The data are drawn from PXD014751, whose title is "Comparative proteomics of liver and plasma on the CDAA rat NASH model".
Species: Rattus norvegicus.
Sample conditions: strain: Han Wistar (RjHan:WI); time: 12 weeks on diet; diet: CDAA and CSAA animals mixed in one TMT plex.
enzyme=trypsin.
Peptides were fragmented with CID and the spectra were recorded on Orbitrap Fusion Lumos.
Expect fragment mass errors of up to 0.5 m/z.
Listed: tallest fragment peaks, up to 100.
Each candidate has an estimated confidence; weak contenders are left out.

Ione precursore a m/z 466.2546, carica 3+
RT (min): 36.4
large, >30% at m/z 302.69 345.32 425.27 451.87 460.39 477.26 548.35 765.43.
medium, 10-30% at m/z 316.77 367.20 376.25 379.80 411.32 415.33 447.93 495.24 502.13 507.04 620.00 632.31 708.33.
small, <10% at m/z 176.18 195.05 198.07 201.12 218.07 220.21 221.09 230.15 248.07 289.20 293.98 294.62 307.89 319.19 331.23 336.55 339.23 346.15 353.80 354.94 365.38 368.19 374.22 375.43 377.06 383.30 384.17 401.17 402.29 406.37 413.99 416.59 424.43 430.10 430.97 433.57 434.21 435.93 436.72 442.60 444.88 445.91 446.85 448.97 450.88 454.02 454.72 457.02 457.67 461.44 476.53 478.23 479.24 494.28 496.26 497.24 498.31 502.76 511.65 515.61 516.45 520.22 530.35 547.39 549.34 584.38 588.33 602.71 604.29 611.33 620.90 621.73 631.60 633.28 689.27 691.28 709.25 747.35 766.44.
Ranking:
1. (tmt)-HQDPGQEK(tmt) (confidence 25%)
Peak labels: {"prec-H2O+++": 460.39, "b2-H2O": 477.26, "b4-H2O++ or y4++": 345.32, "y6++": 451.87, "b2": 495.24, "b1": 367.20, "y1": 376.25, "b7-H2O++": 502.13, "b6++": 446.85, "b2 iso1": 496.26, "a1": 339.23, "y1 iso1": 377.06, "b1 iso1": 368.19}